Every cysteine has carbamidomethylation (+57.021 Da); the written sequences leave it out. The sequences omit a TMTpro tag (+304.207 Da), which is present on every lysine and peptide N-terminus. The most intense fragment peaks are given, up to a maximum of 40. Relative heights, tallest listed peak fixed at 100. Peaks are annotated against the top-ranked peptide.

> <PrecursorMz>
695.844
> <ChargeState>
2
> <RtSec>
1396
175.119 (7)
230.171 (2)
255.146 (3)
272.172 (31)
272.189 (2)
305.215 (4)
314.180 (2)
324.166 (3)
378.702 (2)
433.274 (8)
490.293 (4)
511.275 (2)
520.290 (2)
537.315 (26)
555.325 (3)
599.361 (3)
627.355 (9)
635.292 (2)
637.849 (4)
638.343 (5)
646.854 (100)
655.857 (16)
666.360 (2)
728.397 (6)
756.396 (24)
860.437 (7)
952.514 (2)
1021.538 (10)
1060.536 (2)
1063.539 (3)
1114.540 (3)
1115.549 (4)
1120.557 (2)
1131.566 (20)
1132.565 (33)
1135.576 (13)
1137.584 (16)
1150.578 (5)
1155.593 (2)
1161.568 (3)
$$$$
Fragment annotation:
- 175.119: y1
- 255.146: y2-NH3
- 272.172: y2
- 305.215: cleaved tag
- 378.702: b4++
- 433.274: b1
- 490.293: b2
- 511.275: b7-H3PO4++
- 537.315: y5-H3PO4
- 599.361: a3
- 627.355: b3
- 635.292: y5
- 646.854: prec-H3PO4++
- 666.360: y6-H3PO4
- 728.397: a4
- 756.396: b4
- 860.437: y8-H3PO4
- 952.514: b6
- 1021.538: b7-H3PO4
ID: QGHEPVS[+79.9663]PR, probability 99%
Calculated mass: 1389.6727 Da
Matched intensity: 64%
Bonds covered: 7 of 8
Protein's organism: Homo sapiens
Observed mass: 1389.673 Da
Specificity: one end was not made by the enzyme

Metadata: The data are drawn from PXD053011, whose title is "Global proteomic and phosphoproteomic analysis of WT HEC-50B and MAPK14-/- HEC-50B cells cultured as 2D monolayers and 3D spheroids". The biological material was derived from Homo sapiens. Sample conditions: strain: HEC-50B; material: cells; time: 12 days culture; extract: phosphopeptides (Fe-NTA enrichment); mixed conditions: wild type and MAPK14 knockout, 2D monolayer and 3D spheroid; fraction: 3. The sample was digested using trypsin. The fragmentation method was HCD, and the measurements were made on Orbitrap Exploris 480.